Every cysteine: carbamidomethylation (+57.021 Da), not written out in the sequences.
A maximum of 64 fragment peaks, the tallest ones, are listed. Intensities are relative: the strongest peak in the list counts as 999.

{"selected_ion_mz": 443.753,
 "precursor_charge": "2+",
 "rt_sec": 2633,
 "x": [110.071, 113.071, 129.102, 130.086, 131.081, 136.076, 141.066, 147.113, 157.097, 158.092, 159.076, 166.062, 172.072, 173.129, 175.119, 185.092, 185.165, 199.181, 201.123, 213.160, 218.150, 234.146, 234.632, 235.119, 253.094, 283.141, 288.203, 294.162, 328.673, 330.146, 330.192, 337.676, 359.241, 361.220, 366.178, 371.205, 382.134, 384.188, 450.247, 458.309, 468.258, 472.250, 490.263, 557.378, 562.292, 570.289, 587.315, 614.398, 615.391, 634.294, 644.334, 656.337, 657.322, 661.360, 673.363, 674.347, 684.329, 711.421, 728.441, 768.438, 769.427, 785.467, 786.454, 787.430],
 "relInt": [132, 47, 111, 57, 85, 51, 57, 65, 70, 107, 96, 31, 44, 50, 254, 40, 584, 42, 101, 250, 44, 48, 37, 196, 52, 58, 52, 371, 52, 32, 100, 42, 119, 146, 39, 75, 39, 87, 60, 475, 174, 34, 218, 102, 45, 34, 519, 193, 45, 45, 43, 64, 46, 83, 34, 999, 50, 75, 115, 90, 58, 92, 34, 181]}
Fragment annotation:
175.119 → y1
361.220 → y3
490.263 → y4
587.315 → y5
294.162 → y5++
674.347 → y6
337.676 → y6++
787.430 → y7
213.160 → b2
158.092 → y1-NH3
472.250 → y4-H2O
570.289 → y5-NH3
656.337 → y6-H2O
657.322 → y6-NH3
328.673 → y6-H2O++
769.427 → y7-H2O
185.165 → a2
157.097 → int. SP-CO
173.129 → int. LS-CO
185.092 → int. SP
201.123 → int. LS
First choice: VLSPESVR, very high
Elemental formula: C38H67N11O13; Monoisotopic mass: 885.4920 Da; Protein's organism: Mycobacterium tuberculosis
Likely co-fragmented peptide: TGNGVVALR, charge 2, m/z 443.76; its peaks: b2 159.076, y2 288.203, y3 359.241, y4 458.309, y5 557.378, y6 614.398, y7 728.441, y8 785.467

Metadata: Sample from Mycobacterium tuberculosis H37Rv. The digesting enzyme was trypsin. Measured on Orbitrap Eclipse.